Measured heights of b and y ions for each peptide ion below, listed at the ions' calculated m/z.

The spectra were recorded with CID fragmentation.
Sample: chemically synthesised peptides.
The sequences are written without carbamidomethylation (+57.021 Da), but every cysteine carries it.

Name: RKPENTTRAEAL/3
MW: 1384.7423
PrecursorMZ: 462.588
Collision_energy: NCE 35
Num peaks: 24
132.102 2 y1
203.139 5 y2
256.153 1 b4++
285.203 2 b2
313.174 3 b5++
332.182 3 y3
363.698 3 b6++
382.256 2 b3
403.219 3 y4
414.222 2 b7++
438.233 3 y8++
492.273 9 b8++
502.754 16 y9++
511.299 5 b4
527.791 3 b9++
551.280 5 y10++
559.320 5 y5
592.313 71 b10++
615.328 4 y11++
625.342 2 b5
627.831 100 b11++
660.367 13 y6
761.415 8 y7
875.458 3 y8

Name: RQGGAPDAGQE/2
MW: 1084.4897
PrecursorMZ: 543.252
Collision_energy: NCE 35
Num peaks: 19
276.119 3 y2
285.167 2 b2
333.140 5 y3
342.188 1 b3
377.186 6 b8++
399.210 3 b4
404.178 3 y4
405.696 10 b9++
470.247 100 b5
519.205 6 y5
567.300 1 b6
616.257 27 y6
682.327 7 b7
687.294 1 y7
744.316 1 y8
753.364 21 b8
801.337 3 y9
810.385 7 b9
938.444 9 b10

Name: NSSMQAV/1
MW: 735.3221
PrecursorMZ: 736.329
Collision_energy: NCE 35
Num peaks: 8
289.114 3 b3
317.182 14 y3
420.155 6 b4
448.222 11 y4
535.254 7 y5
548.213 42 b5
619.250 100 b6
622.286 3 y6

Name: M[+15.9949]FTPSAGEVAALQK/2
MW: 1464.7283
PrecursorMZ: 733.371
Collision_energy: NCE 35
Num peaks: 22
275.171 1 y2
295.111 26 b2
388.255 3 y3
396.159 23 b3
459.293 5 y4
530.330 6 y5
535.796 6 y11++
586.320 11 y12++
629.398 4 y6
651.281 4 b6
758.441 1 y7
815.462 13 y8
837.345 2 b8
886.499 4 y9
936.413 2 b9
973.531 3 y10
1007.450 3 b10
1070.584 100 y11
1078.487 3 b11
1171.632 14 y12
1191.571 3 b12
1319.630 3 b13

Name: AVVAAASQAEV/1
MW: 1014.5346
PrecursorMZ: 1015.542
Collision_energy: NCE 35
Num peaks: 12
341.218 1 b4
412.255 4 b5
483.293 17 b6
533.257 3 y5
570.325 9 b7
604.294 4 y6
675.331 6 y7
698.383 31 b8
746.368 6 y8
769.420 92 b9
845.436 4 y9
898.463 100 b10

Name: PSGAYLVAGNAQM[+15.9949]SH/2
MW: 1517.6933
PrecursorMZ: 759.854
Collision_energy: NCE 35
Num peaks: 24
242.114 3 b3
243.109 3 y2
313.151 8 b4
390.144 5 y3
465.709 1 y9++
476.214 18 b5
518.203 7 y4
589.240 57 y5
603.782 2 y11++
667.812 2 y13++
688.366 59 b7
703.283 18 y6
711.328 3 y14++
816.425 8 b9
831.341 100 y8
930.410 66 y9
1001.505 7 b11
1043.494 28 y10
1129.564 5 b12
1206.557 14 y11
1276.599 3 b13
1277.594 3 y12
1334.616 2 y13
1363.631 12 b14

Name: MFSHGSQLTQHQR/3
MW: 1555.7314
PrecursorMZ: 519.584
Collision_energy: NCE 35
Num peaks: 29
175.119 2 y1
220.622 2 y3++
252.107 2 b4++
279.116 6 b2
303.178 8 y2
335.175 5 y5++
366.148 4 b3
388.163 1 b7++
391.717 4 y6++
440.236 16 y3
444.705 2 b8++
455.746 2 y7++
495.229 7 b9++
499.262 6 y8++
503.207 8 b4
527.773 14 y9++
568.295 16 y4
596.302 19 y10++
627.788 7 b11++
639.819 100 y11++
647.261 1 b6
669.343 16 y5
691.817 5 b12++
713.353 44 y12++
775.319 5 b7
782.427 3 y6
888.403 5 b8
1054.539 2 y9
1117.510 1 b10

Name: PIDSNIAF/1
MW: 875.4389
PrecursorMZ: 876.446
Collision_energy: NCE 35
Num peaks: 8
326.171 21 b3
413.203 9 b4
464.250 6 y4
527.246 26 b5
551.282 2 y5
640.330 100 b6
666.309 5 y6
711.367 61 b7

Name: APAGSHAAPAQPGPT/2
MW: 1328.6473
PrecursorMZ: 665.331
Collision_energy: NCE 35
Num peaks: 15
217.118 10 y2
274.140 3 y3
371.193 58 y4
499.251 2 y5
521.247 1 b6
528.765 1 b12++
545.767 1 y12++
557.275 3 b13++
592.284 4 b7
605.802 5 b14++
738.378 2 y8
760.374 1 b9
831.411 4 b10
959.469 100 b11
1113.544 6 b13

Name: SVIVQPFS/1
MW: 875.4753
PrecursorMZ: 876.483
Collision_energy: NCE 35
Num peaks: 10
253.118 3 y2
300.192 80 b3
350.171 56 y3
399.260 87 b4
478.230 44 y4
527.319 100 b5
577.298 16 y5
624.372 5 b6
690.382 10 y6
771.440 16 b7

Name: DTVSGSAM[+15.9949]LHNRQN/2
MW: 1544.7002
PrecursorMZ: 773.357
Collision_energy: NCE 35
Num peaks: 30
261.119 2 y2
316.150 1 b3
403.182 2 b4
417.220 7 y3
460.204 2 b5
464.725 2 y7++
500.243 2 y8++
531.263 29 y4
543.759 5 y9++
547.236 2 b6
565.251 2 b11++
572.270 11 y10++
615.786 27 y11++
618.273 4 b7
643.301 14 b12++
665.320 10 y12++
668.322 33 y5
707.331 43 b13++
715.844 50 y13++
765.308 100 b8
781.406 10 y6
878.392 5 b9
928.442 11 y7
999.479 8 y8
1015.451 19 b10
1086.511 6 y9
1129.494 8 b11
1143.532 7 y10
1230.564 8 y11
1285.595 3 b12

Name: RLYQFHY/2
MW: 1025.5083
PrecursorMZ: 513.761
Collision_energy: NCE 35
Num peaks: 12
182.081 3 y1
270.192 1 b2
281.161 1 b4++
319.140 18 y2
423.224 100 b6++
433.256 21 b3
466.208 5 y3
561.314 24 b4
708.383 98 b5
757.330 2 y5
845.442 10 b6
870.414 1 y6

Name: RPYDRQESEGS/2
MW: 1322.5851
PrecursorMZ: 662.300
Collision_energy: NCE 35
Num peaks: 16
254.161 9 b2
408.709 7 b6++
417.224 7 b3
473.230 54 b7++
508.189 7 y5
516.747 15 b8++
532.251 100 b4
581.268 54 b9++
584.249 20 y10++
609.779 43 b10++
636.247 17 y6
688.353 4 b5
792.348 100 y7
907.375 20 y8
1070.438 20 y9
1167.491 35 y10

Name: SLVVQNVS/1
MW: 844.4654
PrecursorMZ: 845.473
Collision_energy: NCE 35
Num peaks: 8
300.192 2 b3
399.260 3 b4
447.220 5 y4
527.319 5 b5
546.288 5 y5
641.362 11 b6
645.357 2 y6
740.430 100 b7